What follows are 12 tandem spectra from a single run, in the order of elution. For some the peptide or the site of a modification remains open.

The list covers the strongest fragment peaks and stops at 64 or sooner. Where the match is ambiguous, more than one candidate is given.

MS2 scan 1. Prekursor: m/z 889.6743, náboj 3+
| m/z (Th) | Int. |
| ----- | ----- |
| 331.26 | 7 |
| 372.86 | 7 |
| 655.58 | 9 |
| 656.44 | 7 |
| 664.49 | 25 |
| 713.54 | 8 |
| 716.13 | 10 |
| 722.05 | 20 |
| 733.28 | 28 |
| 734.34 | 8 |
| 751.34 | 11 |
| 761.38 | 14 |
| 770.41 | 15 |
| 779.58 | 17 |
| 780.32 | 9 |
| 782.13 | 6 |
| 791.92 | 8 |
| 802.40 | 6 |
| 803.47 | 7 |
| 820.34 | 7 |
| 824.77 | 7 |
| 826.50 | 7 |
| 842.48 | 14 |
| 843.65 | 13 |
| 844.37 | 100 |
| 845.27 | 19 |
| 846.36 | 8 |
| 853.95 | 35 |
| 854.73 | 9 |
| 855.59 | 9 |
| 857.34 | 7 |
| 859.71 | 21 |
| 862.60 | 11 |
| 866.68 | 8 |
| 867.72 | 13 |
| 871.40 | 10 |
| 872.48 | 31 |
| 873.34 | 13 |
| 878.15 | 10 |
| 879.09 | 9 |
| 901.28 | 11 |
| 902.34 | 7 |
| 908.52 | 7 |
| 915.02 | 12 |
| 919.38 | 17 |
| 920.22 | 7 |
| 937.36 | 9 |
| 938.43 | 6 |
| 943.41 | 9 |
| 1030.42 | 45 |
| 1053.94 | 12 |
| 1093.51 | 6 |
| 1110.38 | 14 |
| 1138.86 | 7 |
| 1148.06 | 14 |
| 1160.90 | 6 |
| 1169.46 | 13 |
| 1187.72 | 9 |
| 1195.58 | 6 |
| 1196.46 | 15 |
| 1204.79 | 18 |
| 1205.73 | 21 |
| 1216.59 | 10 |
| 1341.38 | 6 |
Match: C(+57.02)VNGMC(+57.02)IC(+57.02)DDDYTGEDC(+57.02)RDRR
Reliability: 90%
Precursor error: -1.0 ppm
Ion assignments:
y2	331.26
y10++	664.49
y12++	779.58
y19++	1204.79
b9	1110.38
y12-H2O++	770.41
y19-H2O++	1195.58
b9-NH3	1093.51
y11++ or b6	722.05

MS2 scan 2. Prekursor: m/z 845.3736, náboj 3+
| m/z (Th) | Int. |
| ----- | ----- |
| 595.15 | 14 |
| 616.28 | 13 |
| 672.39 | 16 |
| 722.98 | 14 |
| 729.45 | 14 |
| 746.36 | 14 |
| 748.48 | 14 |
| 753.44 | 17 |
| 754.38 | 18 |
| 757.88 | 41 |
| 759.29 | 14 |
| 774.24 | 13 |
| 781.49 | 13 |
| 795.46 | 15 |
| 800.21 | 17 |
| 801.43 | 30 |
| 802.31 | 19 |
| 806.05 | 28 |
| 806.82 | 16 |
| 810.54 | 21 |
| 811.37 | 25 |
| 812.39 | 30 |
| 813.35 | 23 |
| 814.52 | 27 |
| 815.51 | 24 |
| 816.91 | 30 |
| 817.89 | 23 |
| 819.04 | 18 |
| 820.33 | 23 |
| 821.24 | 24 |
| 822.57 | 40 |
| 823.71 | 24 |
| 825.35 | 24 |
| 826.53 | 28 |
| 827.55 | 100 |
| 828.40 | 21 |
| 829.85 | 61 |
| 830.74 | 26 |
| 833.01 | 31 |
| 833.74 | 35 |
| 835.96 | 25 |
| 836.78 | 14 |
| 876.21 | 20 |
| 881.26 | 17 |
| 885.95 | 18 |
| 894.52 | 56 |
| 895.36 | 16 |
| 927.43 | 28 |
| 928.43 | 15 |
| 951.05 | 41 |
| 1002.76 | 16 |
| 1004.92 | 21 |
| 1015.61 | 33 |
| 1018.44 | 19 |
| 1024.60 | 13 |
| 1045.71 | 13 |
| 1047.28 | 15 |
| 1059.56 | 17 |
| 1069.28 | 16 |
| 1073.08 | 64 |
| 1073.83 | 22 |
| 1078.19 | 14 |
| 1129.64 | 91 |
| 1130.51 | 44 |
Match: LYLDELEGSGNSGASC(+57.02)KDSSGEMK
Reliability: 99%
Precursor error: +1.6 ppm
Ion assignments:
y8	881.26
y13++	672.39
y15++	757.88
y16++	801.43
y17++	829.85
y18++	894.52
y19++	951.05
y20++	1015.61
y21++	1073.08
y22++	1129.64
b16++	827.55
b5-H2O	616.28
y14++ or b6-H2O	729.45
y7 or y22+++	753.44

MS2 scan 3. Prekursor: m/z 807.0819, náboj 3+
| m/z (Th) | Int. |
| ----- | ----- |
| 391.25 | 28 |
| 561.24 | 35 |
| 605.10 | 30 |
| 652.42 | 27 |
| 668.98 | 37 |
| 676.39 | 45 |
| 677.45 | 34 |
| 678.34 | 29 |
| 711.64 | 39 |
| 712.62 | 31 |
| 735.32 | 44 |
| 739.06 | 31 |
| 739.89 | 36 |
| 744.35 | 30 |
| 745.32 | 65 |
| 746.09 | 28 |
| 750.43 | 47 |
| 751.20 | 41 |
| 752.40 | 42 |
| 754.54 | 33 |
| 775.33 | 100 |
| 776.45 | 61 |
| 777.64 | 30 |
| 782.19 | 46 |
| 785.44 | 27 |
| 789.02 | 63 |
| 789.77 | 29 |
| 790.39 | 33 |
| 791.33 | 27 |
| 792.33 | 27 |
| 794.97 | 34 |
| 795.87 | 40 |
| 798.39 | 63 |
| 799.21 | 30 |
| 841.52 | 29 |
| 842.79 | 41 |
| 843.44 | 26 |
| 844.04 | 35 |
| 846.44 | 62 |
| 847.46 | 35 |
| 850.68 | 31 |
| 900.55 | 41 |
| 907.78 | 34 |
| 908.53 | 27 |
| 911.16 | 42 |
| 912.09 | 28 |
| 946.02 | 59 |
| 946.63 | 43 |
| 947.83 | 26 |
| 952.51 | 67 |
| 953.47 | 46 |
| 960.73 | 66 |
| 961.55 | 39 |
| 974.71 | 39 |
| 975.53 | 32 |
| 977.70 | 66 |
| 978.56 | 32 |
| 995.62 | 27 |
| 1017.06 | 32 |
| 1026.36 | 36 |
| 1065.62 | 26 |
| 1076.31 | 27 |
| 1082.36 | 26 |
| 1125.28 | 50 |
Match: AVTGYKDPYSGNTISLFQAMKK
Reliability: 90%
Precursor error: -0.6 ppm
Ion assignments:
y5	605.10
y6	752.40
y8	952.51
y9	1065.62
y15++	842.79
y16++	900.55
y20++	1125.28
b7	735.32
b9	995.62
b10	1082.36
y14-H2O++	785.44
y8 isotope	953.47

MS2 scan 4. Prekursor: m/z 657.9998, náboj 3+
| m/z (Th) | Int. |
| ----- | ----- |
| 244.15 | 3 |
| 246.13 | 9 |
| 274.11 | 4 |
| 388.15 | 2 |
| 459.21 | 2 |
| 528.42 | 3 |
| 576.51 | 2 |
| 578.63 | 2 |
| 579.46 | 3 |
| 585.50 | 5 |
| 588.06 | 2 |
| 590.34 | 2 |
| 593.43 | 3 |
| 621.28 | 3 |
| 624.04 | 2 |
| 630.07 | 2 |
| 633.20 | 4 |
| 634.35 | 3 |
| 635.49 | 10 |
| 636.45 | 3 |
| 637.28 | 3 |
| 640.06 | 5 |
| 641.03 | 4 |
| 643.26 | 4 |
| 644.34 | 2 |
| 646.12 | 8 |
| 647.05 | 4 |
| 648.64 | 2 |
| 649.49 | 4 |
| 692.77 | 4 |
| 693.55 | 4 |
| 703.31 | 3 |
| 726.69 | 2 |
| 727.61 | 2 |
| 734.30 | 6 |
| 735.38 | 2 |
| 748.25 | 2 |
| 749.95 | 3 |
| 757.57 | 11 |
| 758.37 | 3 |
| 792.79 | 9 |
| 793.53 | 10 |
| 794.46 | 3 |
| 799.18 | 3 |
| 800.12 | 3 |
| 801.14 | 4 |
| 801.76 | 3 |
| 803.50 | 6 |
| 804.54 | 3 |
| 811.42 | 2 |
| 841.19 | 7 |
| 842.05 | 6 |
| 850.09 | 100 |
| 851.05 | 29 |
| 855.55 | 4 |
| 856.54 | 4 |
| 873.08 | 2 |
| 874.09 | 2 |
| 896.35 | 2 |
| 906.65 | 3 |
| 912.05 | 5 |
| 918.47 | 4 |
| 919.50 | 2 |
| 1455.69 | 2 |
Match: C(+57.02)PITESLHYPSVEAQLK
Reliability: 80%
Alternative assignments: C(+57.02)IPTESLHYPSVEAQLK - 5%
Ion assignments (first sequence):
y4	459.21
y16++	906.65
b13++	757.57

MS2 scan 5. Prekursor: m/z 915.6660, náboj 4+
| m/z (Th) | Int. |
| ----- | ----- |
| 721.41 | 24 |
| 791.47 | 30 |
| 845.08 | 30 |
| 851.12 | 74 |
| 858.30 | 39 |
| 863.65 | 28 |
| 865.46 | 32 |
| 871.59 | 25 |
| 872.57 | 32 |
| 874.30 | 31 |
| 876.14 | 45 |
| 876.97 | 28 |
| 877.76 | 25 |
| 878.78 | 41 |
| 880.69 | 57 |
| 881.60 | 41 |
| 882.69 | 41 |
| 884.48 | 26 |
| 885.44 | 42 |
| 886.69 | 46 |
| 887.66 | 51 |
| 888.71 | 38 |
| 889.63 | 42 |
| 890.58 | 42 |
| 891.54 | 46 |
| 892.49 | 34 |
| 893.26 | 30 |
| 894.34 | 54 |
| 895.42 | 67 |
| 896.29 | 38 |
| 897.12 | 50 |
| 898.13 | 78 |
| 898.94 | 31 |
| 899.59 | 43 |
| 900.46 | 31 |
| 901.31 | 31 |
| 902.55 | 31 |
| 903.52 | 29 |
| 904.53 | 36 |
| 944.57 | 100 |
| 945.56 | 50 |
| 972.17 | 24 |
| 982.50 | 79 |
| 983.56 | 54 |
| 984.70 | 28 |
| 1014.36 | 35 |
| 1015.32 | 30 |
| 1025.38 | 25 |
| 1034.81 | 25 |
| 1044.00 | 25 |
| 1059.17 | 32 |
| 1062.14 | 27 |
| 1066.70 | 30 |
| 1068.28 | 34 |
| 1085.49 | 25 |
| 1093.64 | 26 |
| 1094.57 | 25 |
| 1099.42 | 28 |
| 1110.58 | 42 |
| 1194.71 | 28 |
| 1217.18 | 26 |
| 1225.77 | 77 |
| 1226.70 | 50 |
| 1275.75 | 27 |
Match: C(+57.02)WSSDTYNPVPGVMHGVPSSNNYQGGFGTTLMAK
Reliability: 60%
Ion assignments:
y7	721.41
y10	982.50
y11	1110.58
y24++	1225.77
b8	1014.36
b17++	944.57
y21++ or y32-H2O+++	1099.42
y10 isotope	983.56

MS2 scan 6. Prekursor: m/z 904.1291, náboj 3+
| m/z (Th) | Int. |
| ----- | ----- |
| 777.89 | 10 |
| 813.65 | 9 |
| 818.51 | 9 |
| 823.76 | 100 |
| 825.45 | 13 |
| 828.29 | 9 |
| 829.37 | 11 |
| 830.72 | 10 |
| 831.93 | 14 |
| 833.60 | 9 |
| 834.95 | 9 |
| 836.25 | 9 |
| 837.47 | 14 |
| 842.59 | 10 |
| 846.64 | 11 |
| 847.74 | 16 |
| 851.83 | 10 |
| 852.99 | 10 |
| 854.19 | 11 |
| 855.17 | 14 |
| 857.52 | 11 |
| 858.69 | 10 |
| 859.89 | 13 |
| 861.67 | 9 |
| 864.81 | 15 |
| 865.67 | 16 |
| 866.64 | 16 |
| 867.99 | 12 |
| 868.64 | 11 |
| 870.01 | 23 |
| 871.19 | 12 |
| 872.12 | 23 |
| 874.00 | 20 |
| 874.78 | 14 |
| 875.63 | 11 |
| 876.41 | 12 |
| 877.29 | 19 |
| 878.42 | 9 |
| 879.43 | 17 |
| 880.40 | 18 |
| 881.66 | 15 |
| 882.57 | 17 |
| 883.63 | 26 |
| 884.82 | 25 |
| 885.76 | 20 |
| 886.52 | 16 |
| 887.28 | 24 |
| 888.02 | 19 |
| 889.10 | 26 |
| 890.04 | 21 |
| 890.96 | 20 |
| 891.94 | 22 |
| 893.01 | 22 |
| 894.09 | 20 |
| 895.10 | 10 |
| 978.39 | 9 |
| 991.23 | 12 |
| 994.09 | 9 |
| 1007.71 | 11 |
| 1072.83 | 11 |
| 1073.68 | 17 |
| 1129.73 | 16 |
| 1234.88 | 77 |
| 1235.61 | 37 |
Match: NGAPIIMSFPHFYQADEKFVSAIK
Reliability: 90%
Precursor error: +1.1 ppm
Ion assignments:
y11	1235.61
y17++	1007.71
y19++	1129.73
y21++	1234.88
y21+++	823.76

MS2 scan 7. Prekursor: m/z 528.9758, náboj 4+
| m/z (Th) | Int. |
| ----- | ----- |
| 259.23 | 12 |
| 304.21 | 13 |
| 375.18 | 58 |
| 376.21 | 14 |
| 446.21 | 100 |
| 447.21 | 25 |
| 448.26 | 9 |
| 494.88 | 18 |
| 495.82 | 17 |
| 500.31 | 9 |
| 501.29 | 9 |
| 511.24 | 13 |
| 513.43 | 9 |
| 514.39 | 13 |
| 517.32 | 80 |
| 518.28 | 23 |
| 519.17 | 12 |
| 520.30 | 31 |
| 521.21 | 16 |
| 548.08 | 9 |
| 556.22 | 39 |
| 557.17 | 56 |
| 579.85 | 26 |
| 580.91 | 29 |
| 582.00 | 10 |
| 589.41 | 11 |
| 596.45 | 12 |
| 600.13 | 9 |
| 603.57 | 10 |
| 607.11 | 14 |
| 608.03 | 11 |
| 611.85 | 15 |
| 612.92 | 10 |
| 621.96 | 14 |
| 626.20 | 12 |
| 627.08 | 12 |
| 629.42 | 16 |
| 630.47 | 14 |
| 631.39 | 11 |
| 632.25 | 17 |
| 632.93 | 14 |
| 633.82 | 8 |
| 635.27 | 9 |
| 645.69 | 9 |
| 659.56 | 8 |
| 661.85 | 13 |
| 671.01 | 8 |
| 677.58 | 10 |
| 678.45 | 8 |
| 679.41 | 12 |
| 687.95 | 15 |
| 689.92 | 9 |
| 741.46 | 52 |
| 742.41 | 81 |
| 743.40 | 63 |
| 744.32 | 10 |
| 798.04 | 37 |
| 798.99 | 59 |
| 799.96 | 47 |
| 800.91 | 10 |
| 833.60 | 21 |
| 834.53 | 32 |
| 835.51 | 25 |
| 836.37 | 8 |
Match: EMGQC(+57.02)C(+57.02)HPAHSVSDGWVR
Reliability: 85%
Precursor error: +0.8 ppm
Ion assignments:
y4	517.32
y5	632.25
y10++	557.17
y14++	834.53
b4	446.21
b13++	741.46
b14++	798.99
b4 isotope	447.21
y4 isotope	518.28

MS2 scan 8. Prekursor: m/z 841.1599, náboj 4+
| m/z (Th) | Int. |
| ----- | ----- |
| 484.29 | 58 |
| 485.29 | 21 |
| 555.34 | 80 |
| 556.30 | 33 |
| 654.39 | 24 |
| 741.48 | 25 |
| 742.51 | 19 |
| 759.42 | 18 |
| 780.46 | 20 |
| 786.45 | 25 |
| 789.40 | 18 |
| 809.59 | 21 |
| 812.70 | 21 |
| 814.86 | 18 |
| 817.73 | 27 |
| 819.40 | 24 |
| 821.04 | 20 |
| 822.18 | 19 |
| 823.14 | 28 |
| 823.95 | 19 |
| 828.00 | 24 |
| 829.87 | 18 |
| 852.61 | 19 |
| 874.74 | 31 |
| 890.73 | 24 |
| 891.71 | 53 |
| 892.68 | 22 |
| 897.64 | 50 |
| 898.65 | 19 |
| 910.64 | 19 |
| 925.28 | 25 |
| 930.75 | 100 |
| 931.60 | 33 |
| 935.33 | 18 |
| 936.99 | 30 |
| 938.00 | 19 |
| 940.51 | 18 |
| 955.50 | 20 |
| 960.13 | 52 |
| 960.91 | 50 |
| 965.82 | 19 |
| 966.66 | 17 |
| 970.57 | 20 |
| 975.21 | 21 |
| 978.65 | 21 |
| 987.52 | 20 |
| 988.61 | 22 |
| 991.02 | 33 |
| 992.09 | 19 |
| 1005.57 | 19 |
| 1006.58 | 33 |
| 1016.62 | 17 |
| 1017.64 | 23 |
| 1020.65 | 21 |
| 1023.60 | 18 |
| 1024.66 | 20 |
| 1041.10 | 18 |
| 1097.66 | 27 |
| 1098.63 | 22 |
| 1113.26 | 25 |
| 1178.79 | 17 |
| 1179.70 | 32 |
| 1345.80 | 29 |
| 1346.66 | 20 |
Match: GKNQAFIEMNTEEAANTMVNYYTSVAPVLR
Reliability: 90%
Precursor error: -0.4 ppm
Ion assignments:
y4	484.29
y5	555.34
y6	654.39
y7	741.48
y9	1005.57
y17++	935.33
b7	759.42
b15++	817.73
b16++	874.74
b17++	925.28
b18++	991.02
b20++	1097.66
y9-H2O	987.52
y4 isotope	485.29
y5 isotope	556.30

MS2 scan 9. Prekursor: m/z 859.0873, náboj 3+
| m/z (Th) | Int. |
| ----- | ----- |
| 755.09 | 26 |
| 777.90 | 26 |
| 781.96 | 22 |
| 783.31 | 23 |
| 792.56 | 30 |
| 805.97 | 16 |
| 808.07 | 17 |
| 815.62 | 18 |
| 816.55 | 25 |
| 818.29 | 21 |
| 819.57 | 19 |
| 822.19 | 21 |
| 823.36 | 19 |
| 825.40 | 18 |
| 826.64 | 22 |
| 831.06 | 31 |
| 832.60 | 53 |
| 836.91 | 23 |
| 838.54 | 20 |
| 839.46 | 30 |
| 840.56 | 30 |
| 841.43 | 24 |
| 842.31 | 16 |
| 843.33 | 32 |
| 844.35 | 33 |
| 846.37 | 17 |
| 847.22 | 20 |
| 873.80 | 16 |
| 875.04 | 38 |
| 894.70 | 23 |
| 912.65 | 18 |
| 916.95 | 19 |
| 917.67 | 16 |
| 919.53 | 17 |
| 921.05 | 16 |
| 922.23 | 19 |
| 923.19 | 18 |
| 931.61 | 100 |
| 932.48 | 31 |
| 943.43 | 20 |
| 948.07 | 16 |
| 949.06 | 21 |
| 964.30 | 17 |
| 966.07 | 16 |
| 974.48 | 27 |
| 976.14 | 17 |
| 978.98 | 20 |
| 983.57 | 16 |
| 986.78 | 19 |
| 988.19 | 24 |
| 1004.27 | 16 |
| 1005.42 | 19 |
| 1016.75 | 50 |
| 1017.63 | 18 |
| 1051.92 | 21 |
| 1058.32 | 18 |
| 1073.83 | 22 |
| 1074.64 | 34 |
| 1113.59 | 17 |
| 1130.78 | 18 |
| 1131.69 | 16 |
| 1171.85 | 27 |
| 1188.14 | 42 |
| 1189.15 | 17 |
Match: SLDLDGIIADVKAQYEEMANHSR
Reliability: 90%
Precursor error: +0.6 ppm
Ion assignments:
y7	844.35
y13++	781.96
y14++	839.46
y15++	875.04
y16++	931.61
y18++	1016.75
y20++	1130.78
y21++	1188.14
y21+++	792.56

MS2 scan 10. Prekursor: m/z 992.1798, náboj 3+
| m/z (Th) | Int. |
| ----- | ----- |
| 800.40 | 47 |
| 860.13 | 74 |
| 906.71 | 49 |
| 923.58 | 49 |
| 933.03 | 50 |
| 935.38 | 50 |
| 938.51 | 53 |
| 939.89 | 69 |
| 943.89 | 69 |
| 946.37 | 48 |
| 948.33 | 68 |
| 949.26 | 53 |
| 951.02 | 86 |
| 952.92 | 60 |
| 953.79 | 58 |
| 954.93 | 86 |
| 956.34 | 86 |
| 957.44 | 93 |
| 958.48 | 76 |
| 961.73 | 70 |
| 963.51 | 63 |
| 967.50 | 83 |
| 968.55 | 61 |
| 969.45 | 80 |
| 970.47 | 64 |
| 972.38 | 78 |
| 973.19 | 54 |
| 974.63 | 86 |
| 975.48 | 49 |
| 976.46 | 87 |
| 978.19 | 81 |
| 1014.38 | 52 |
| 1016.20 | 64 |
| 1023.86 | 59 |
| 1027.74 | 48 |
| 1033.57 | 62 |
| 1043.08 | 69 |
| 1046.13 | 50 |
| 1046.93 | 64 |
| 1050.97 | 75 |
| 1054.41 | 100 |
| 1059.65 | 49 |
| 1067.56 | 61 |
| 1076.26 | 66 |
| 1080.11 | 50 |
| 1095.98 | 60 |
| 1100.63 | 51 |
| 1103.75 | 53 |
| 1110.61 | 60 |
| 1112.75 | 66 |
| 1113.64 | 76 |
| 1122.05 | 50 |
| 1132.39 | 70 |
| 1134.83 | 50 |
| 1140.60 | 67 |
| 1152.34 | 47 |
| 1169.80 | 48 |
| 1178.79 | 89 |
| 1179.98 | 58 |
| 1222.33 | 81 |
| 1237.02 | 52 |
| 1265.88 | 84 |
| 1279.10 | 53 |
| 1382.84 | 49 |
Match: LPSFSSSYTELQSIMYALGVGASVKNPK
Reliability: 90%
Precursor error: +0.6 ppm
Ion assignments:
y8	800.40
y12	1140.60
y18++	938.51
y22++	1178.79
y23++	1222.33
y24++	1265.88
y26++	1382.84
b22++	1152.34

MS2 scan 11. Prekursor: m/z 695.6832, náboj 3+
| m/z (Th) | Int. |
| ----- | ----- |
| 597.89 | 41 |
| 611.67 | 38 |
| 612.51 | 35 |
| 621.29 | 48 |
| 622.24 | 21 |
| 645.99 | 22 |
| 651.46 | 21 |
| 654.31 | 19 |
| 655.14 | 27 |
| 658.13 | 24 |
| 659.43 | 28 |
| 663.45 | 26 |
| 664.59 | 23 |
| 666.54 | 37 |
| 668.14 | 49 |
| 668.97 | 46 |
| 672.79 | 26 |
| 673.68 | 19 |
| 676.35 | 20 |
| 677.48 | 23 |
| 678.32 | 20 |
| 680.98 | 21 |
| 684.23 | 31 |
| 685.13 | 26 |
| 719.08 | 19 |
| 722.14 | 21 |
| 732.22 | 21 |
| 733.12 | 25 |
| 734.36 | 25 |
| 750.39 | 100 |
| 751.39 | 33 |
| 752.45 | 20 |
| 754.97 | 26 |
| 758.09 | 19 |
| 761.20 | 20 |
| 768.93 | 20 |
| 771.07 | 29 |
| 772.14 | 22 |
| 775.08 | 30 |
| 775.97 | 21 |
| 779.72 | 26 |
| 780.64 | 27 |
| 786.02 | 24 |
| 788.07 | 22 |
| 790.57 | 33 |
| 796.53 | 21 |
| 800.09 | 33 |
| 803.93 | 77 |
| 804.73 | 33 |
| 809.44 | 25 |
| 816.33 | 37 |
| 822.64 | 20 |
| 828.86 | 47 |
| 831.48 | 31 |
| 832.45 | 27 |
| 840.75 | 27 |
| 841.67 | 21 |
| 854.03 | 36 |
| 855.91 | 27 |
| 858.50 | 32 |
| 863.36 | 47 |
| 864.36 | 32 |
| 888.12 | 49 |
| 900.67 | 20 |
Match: YFDVRELEGLLEDMSIR
Reliability: 99%
Precursor error: +1.4 ppm
Ion assignments:
y5	621.29
y6	750.39
y7	863.36
y15++	888.12
b13++	790.57
b14++	855.91
y5 isotope	622.24
y6 isotope	751.39
y7 isotope	864.36

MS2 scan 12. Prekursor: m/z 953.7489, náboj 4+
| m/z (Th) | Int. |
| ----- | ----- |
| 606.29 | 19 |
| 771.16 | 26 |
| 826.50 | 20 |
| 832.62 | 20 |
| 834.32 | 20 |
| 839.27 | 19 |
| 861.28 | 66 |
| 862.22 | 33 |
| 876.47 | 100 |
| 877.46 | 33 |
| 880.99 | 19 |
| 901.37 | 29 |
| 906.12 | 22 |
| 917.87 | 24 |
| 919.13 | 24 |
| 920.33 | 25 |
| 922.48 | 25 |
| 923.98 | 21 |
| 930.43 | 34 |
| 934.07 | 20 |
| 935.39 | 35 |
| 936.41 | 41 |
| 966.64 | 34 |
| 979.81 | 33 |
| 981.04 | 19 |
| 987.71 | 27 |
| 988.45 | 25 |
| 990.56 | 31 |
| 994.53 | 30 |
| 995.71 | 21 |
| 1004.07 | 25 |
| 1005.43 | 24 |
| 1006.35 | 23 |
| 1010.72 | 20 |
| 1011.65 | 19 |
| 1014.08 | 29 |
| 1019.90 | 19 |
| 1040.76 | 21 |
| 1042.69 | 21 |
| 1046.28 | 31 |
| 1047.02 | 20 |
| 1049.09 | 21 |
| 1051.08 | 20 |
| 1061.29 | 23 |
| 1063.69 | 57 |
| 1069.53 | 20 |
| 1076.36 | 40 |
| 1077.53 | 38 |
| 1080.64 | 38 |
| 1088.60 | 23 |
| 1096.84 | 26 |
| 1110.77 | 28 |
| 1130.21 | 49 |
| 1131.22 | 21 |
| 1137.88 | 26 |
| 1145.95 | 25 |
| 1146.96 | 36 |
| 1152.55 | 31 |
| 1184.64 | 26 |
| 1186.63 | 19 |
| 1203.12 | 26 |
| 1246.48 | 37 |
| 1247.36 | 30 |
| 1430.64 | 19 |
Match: NLVSIIFC(+57.02)EAVAIYGIIMAIVISNMAEPFSATEPK
Reliability: 60%
Ion assignments:
y8	876.47
y9	1005.43
b11	1246.48
b13	1430.64
b20++	1096.84
b21++	1145.95
y10 or b9	1076.36
y8 isotope	877.46
b11 isotope	1247.36

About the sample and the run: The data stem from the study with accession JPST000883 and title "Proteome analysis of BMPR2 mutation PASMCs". Source organism: Mus musculus. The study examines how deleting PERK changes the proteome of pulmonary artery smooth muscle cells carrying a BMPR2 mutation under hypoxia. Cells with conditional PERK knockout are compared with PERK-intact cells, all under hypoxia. Sample details: material: pulmonary artery smooth muscle cells; treatment: hypoxia. Protease for the digest: trypsin. The spectra were recorded on Orbitrap Fusion ETD. Fragment masses are of low resolution, good to about 0.5 m/z.